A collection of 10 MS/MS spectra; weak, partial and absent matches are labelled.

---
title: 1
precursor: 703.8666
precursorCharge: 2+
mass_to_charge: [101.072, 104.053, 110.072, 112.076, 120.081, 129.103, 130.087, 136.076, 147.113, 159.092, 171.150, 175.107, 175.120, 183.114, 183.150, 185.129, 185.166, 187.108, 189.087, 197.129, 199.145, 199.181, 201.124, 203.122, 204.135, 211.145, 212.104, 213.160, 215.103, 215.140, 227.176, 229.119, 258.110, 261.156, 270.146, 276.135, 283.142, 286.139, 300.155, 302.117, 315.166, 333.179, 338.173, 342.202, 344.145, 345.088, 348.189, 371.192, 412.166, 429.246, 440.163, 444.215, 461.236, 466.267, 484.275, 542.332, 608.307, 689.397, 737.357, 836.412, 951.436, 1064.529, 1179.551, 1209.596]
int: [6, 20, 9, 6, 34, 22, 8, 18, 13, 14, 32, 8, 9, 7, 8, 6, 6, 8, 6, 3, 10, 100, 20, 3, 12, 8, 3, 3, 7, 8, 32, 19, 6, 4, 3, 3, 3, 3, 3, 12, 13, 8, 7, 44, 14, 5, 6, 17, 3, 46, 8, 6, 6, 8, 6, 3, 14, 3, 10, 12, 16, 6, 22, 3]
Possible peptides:
#1 LLDLDVEFQEGK at M+1 (99%)
Calculated mass: 1404.7137 Da | Matched intensity: 58%
Ion assignments:
* 147.113 = y1 +K
* 204.135 = y2 +G
* 333.179 = y3 +E
* 461.236 = y4 +Q
* 608.307 = y5 +F
* 737.357 = y6 +E
* 836.412 = y7 +V
* 951.436 = y8 +D
* 1064.529 = y9 +L
* 1179.551 = y10 +D
* 227.176 = b2 +LL
* 342.202 = b3 +D
* 129.103 = y1-H2O
* 130.087 = y1-NH3
* 187.108 = y2-NH3
* 315.166 = y3-H2O
* 444.215 = y4-NH3
* 199.181 = a2
* 201.124 = internal-LD-CO
* 215.103 = internal-DV
* 229.119 = internal-LD
* 258.110 = internal-QE
* 276.135 = internal-FQ
* 344.145 = internal-DLD
* 101.072 = immonium Q
* 120.081 = immonium F

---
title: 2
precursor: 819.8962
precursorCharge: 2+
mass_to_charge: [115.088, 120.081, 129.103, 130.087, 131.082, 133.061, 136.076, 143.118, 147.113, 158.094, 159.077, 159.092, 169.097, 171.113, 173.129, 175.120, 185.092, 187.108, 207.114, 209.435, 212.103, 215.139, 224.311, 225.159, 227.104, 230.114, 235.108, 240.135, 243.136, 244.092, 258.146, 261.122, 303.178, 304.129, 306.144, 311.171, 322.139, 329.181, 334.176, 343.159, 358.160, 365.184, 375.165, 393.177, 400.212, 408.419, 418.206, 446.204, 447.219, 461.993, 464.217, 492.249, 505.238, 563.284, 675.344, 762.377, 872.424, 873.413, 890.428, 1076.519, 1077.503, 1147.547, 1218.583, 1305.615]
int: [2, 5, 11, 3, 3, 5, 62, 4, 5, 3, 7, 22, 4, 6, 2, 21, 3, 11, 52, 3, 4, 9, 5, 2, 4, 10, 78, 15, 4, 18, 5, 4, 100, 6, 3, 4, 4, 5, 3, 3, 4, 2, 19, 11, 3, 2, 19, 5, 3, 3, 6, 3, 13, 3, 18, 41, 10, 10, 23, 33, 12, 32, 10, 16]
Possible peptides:
#1 YAVSAAWQSGLSN(deam)GAR (99%)
Calculated mass: 1637.7798 Da | Matched intensity: 81%
Ion assignments:
* 175.120 = y1 +R
* 303.178 = y3 +GA
* 418.206 = y4 +N(deam)
* 505.238 = y5 +S
* 675.344 = y7 +GL
* 762.377 = y8 +S
* 890.428 = y9 +Q
* 1076.519 = y10 +W
* 1147.547 = y11 +A
* 1218.583 = y12 +A
* 1305.615 = y13 +S
* 235.108 = b2 +YA
* 334.176 = b3 +V
* 492.249 = b5 +SA
* 563.284 = b6 +A
* 158.094 = y1-NH3
* 872.424 = y9-H2O
* 873.413 = y9-NH3
* 207.114 = a2
* 131.082 = internal-SA-CO
* 143.118 = internal-AV-CO
* 159.077 = internal-SA
* 169.097 = internal-VS-H2O
* 171.113 = internal-AV
* 187.108 = internal-VS
* 212.103 = internal-SAA-H2O
* 230.114 = internal-SAA
* 240.135 = internal-AVS-H2O
* 244.092 = internal-N(deam)GA
* 258.146 = internal-AVS
* 329.181 = internal-AVSA
* 136.076 = immonium Y
* 159.092 = immonium W

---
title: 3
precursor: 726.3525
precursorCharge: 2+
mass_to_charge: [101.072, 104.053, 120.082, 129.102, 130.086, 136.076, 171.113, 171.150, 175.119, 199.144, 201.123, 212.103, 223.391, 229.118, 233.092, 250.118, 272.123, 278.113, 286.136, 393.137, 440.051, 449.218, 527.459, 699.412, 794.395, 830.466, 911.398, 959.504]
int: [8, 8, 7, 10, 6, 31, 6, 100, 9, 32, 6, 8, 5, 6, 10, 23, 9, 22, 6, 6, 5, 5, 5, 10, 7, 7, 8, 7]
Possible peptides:
#1 NYDVEMPVNTIR at M+1 (99%)
Calculated mass: 1449.6922 Da | Matched intensity: 33%
Ion assignments:
* 175.119 = y1 +R
* 699.412 = y6
* 830.466 = y7 +M
* 959.504 = y8 +E
* 278.113 = b2 +NY
* 393.137 = b3 +D
* 250.118 = a2
* 104.053 = immonium M
* 136.076 = immonium Y

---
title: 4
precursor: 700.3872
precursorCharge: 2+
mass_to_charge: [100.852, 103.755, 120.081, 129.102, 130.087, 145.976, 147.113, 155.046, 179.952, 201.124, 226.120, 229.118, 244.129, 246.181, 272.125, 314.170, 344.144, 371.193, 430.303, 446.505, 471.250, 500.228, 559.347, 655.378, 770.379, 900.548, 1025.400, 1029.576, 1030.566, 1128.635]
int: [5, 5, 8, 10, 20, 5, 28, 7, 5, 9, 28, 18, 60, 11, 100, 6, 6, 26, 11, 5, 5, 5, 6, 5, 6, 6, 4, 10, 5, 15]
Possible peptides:
#1 (fo)-SGVVEDLIEALVK (85%)
Calculated mass: 1398.7606 Da | Matched intensity: 81%
Ion assignments:
* 147.113 = y1 +K
* 246.181 = y2 +V
* 430.303 = y4 +AL
* 559.347 = y5 +E
* 900.548 = y8 +DLI
* 1029.576 = y9 +E
* 1128.635 = y10 +V
* 272.125 = b3 +(fo)-SGV
* 371.193 = b4 +V
* 500.228 = b5 +E
* 129.102 = y1-H2O
* 130.087 = y1-NH3
* 155.046 = b2-H2O
* 244.129 = a3
* 201.124 = internal-VE-CO
* 229.118 = internal-VE
* 314.170 = internal-IEA
* 344.144 = internal-VED

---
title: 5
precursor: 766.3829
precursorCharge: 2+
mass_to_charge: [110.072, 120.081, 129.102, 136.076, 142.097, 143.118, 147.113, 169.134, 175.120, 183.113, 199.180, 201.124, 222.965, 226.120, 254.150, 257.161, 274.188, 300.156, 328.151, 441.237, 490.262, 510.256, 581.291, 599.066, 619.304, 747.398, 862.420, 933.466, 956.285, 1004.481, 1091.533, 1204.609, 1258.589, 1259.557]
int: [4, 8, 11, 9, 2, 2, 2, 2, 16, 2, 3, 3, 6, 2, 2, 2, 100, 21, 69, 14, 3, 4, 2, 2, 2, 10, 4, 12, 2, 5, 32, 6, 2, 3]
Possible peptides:
#1 (fo)-DALISAADKETDVR (90%)
Calculated mass: 1530.7526 Da | Matched intensity: 82%
Ion assignments:
* 175.120 = y1 +R
* 274.188 = y2 +V
* 490.262 = y4 +TD
* 619.304 = y5 +E
* 747.398 = y6 +K
* 862.420 = y7 +D
* 933.466 = y8 +A
* 1091.533 = y10 +SA
* 1204.609 = y11 +I
* 328.151 = b3 +(fo)-DAL
* 441.237 = b4 +I
* 1258.589 = b12
* 257.161 = y2-NH3
* 510.256 = b5-H2O
* 581.291 = b6-H2O
* 300.156 = a3
* 183.113 = internal-IS-H2O
* 201.124 = internal-IS

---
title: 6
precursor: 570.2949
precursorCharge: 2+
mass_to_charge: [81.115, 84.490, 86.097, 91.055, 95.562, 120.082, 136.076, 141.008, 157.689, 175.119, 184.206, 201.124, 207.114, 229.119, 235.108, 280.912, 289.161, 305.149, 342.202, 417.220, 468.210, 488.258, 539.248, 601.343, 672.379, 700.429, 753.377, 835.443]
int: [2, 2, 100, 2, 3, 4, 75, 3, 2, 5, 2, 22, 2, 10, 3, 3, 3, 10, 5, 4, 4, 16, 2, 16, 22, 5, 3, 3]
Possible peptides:
#1 (fo)-YLYALAQNR (90%)
Calculated mass: 1138.5771 Da | Matched intensity: 80%
Ion assignments:
* 175.119 = y1 +R
* 289.161 = y2 +N
* 417.220 = y3 +Q
* 488.258 = y4 +A
* 601.343 = y5 +L
* 672.379 = y6 +A
* 835.443 = y7 +Y
* 305.149 = b2 +(fo)-YL
* 468.210 = b3 +Y
* 539.248 = b4 +A
* 207.114 = internal-YA-CO
* 235.108 = internal-YA
* 86.097 = immonium L/I
* 136.076 = immonium Y

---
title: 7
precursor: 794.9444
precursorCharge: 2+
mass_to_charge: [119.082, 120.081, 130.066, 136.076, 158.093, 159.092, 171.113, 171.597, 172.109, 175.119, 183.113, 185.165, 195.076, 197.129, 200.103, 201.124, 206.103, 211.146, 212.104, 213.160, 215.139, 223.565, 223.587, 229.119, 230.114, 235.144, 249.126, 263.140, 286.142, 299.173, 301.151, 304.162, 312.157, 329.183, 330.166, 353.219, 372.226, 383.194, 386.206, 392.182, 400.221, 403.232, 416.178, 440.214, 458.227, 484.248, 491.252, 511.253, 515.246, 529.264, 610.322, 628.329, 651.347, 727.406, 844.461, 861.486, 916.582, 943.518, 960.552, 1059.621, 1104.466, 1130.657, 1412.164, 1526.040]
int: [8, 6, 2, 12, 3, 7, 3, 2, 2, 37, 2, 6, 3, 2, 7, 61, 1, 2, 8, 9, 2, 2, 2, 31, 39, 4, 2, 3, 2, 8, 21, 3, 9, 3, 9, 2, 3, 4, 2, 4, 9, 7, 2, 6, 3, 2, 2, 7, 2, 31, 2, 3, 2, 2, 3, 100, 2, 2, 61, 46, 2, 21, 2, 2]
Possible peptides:
#1 DITQAVVPLTFVER at M+1 (99%)
Calculated mass: 1586.8668 Da | Matched intensity: 85%
Ion assignments:
* 175.119 = y1 +R
* 304.162 = y2 +E
* 403.232 = y3 +V
* 651.347 = y5 +TF
* 861.486 = y7 +PL
* 960.552 = y8 +V
* 1059.621 = y9 +V
* 1130.657 = y10 +A
* 229.119 = b2 +DI
* 330.166 = b3 +T
* 458.227 = b4 +Q
* 529.264 = b5 +A
* 628.329 = b6 +V
* 727.406 = b7 +V
* 158.093 = y1-NH3
* 386.206 = y3-NH3
* 844.461 = y7-NH3
* 943.518 = y8-NH3
* 312.157 = b3-H2O
* 440.214 = b4-H2O
* 511.253 = b5-H2O
* 610.322 = b6-H2O
* 201.124 = a2
* 171.113 = internal-AV
* 172.109 = internal-QA-CO
* 197.129 = internal-VP
* 200.103 = internal-QA
* 211.146 = internal-PL
* 212.104 = internal-TQ-H2O
* 215.139 = internal-IT
* 230.114 = internal-TQ
* 299.173 = internal-QAV
* 301.151 = internal-TQA
* 400.221 = internal-TQAV
* 120.081 = immonium F

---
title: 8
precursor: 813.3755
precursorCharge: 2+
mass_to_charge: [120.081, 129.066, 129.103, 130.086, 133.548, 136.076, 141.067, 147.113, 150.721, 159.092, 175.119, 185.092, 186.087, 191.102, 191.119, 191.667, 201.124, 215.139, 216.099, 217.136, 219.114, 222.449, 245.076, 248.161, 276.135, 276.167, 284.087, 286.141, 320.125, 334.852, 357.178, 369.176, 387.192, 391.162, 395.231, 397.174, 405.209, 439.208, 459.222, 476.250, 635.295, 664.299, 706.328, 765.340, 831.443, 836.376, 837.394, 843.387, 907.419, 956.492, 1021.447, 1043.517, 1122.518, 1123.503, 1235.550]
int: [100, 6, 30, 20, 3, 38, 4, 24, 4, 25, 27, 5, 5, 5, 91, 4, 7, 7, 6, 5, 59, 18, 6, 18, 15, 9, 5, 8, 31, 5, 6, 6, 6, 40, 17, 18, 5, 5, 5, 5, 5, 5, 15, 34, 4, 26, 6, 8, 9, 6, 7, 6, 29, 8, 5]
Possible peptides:
#1 AFGDITNAATD(-h2o)GDFTK (45%)
#2 AFGDITNAATDGD(-h2o)FTK (45%)
Ion assignments for the first candidate:
* 147.113 = y1 +K
* 248.161 = y2 +T
* 395.231 = y3 +F
* 664.299 = y6 +D(-h2o)GD
* 765.340 = y7 +T
* 836.376 = y8 +A
* 907.419 = y9 +A
* 1122.518 = y11 +TN
* 219.114 = b2 +AF
* 276.135 = b3 +G
* 391.162 = b4 +D
* 129.103 = y1-H2O
* 130.086 = y1-NH3
* 191.119 = a2
* 186.087 = internal-NA
* 215.139 = internal-IT
* 216.099 = internal-TN
* 286.141 = internal-GDI
* 320.125 = internal-FGD
* 120.081 = immonium F

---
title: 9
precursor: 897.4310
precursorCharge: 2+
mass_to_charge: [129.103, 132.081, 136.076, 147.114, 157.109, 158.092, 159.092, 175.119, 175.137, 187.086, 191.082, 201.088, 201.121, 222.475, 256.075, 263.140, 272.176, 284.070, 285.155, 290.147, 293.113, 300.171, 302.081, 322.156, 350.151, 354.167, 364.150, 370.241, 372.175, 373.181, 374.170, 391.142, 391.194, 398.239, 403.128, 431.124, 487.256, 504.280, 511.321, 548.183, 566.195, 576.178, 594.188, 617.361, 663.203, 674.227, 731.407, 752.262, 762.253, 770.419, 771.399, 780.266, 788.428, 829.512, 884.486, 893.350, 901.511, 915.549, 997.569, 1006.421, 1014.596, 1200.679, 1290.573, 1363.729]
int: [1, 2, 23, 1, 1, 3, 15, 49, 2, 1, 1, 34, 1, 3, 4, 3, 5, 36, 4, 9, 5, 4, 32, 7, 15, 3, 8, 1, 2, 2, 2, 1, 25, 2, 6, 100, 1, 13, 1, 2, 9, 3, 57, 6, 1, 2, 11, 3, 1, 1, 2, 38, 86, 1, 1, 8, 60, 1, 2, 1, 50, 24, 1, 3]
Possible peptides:
#1 C(pyrocam)SAEYWLLGNLLTDR (70%)
Ion assignments:
* 175.119 = y1 +R
* 290.147 = y2 +D
* 391.194 = y3 +T
* 504.280 = y4 +L
* 617.361 = y5 +L
* 731.407 = y6 +N
* 788.428 = y7 +G
* 901.511 = y8 +L
* 1014.596 = y9 +L
* 1200.679 = y10 +W
* 1363.729 = y11 +Y
* 302.081 = b3 +C(pyrocam)SA
* 431.124 = b4 +E
* 594.188 = b5 +Y
* 780.266 = b6 +W
* 893.350 = b7 +L
* 157.109 = y1-H2O
* 158.092 = y1-NH3
* 373.181 = y3-H2O
* 374.170 = y3-NH3
* 487.256 = y4-NH3
* 770.419 = y7-H2O
* 771.399 = y7-NH3
* 884.486 = y8-NH3
* 997.569 = y9-NH3
* 284.070 = b3-H2O
* 576.178 = b5-H2O
* 762.253 = b6-H2O
* 403.128 = a4
* 566.195 = a5
* 201.088 = internal-AE
* 272.176 = internal-WL-CO
* 285.155 = internal-LGN
* 293.113 = internal-EY
* 300.171 = internal-WL
* 322.156 = internal-YW-CO
* 350.151 = internal-YW
* 364.150 = internal-AEY
* 398.239 = internal-LLGN
* 136.076 = immonium Y
* 159.092 = immonium W

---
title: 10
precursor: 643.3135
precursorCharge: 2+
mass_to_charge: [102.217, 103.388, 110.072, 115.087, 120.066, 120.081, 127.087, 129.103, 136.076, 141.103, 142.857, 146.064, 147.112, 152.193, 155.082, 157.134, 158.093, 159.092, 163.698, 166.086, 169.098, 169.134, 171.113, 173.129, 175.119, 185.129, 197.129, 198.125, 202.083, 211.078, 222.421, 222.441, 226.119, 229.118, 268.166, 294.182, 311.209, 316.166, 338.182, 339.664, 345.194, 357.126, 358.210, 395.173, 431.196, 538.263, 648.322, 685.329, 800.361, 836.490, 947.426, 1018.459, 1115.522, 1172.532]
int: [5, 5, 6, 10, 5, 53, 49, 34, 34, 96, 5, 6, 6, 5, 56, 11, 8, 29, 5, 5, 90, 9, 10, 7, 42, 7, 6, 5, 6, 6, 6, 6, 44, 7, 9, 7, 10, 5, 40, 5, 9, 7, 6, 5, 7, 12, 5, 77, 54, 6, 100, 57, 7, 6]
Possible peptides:
#1 IGPAFDFAEYR (99%)
Calculated mass: 1284.6139 Da | Matched intensity: 76%
Ion assignments:
* 175.119 = y1 +R
* 338.182 = y2 +Y
* 538.263 = y4 +AE
* 685.329 = y5 +F
* 800.361 = y6 +D
* 947.426 = y7 +F
* 1018.459 = y8 +A
* 1115.522 = y9 +P
* 1172.532 = y10 +G
* 171.113 = b2 +IG
* 268.166 = b3 +P
* 158.093 = y1-NH3
* 127.087 = internal-GP-CO
* 141.103 = internal-PA-CO
* 155.082 = internal-GP
* 169.098 = internal-PA
* 226.119 = internal-GPA
* 316.166 = internal-PAF
* 120.081 = immonium F
* 136.076 = immonium Y

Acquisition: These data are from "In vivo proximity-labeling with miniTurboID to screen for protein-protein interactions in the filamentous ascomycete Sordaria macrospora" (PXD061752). Sample origin: Sordaria macrospora. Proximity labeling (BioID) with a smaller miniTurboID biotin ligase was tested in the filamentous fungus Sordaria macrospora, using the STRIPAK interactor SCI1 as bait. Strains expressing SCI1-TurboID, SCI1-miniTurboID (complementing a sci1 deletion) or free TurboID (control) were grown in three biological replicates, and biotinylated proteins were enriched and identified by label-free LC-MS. Proteolytic enzyme: trypsin. Instrument: Q Exactive HF. Where isotope peaks gave a fragment's charge, it was converted to its singly charged m/z.